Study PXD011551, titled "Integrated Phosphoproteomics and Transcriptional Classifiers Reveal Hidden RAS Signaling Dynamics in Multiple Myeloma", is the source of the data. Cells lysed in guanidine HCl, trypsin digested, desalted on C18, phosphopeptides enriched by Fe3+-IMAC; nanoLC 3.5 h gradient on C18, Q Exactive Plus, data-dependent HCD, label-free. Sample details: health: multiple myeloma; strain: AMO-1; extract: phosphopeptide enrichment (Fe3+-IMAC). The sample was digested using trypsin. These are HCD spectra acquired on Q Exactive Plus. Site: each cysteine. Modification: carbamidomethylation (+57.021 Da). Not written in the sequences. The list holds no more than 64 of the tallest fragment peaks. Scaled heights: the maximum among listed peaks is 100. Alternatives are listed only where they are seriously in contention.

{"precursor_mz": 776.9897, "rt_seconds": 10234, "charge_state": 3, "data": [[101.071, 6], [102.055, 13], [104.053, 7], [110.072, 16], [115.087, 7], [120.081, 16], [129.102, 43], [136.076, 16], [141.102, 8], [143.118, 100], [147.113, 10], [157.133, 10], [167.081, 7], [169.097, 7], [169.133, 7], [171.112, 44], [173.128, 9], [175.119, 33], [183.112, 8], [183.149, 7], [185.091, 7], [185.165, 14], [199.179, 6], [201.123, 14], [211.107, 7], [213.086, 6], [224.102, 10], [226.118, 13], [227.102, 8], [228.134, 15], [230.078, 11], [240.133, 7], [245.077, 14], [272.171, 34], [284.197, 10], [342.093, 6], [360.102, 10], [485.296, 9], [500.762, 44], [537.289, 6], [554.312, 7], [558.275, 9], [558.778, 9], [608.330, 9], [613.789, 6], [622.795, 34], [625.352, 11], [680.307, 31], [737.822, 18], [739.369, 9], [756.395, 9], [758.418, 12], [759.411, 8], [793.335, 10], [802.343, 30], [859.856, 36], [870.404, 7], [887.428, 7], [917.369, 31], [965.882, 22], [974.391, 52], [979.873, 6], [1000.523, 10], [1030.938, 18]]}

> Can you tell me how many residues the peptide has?
The peptide is 20 residues long.

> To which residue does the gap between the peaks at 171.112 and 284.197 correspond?
The match is leucine or isoleucine (L/I): gap 113.085, residue mass 113.084.

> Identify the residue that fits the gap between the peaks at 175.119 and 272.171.
They sit 97.052 apart, and that matches proline (P) (residue mass 97.053).

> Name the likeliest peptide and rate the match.
GIINDDEDDEDLMMAS(+79.97)GRPR
Probability: 99%

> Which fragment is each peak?
102.055 = imm E | 104.053 = imm M | 143.118 = a(2) | 171.112 = b(2) | 175.119 = y(1) | 228.134 = IN internal | 230.078 = ND internal | 245.077 = DE internal | 272.171 = y(2) | 284.197 = b(3) | 342.093 = DDE-H2O internal | 360.102 = DDE internal | 485.296 = y(4) | 500.762 = y(9)-H3PO4++ | 554.312 = y(5)-H3PO4 | 558.275 = y(10)-H3PO4++ | 558.778 = y(10)-H3PO4++ M+1 | 622.795 = y(11)-H3PO4++ | 625.352 = y(6)-H3PO4 | 680.307 = y(12)-H3PO4++ | 737.822 = y(13)-H3PO4++ | 756.395 = y(7)-H3PO4 | 802.343 = y(14)-H3PO4++ | 859.856 = y(15)-H3PO4++ | 887.428 = y(8)-H3PO4 | 917.369 = y(16)-H3PO4++ | 974.391 = y(17)-H3PO4++ | 1000.523 = y(9)-H3PO4 | 1030.938 = y(18)-H3PO4++

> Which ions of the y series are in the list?
y1, y2 and y4.

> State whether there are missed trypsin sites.
Zero missed sites.

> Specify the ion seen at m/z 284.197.
For m/z 284.197, the assignment is b(3): the first 3 residues (GII), charge 1+.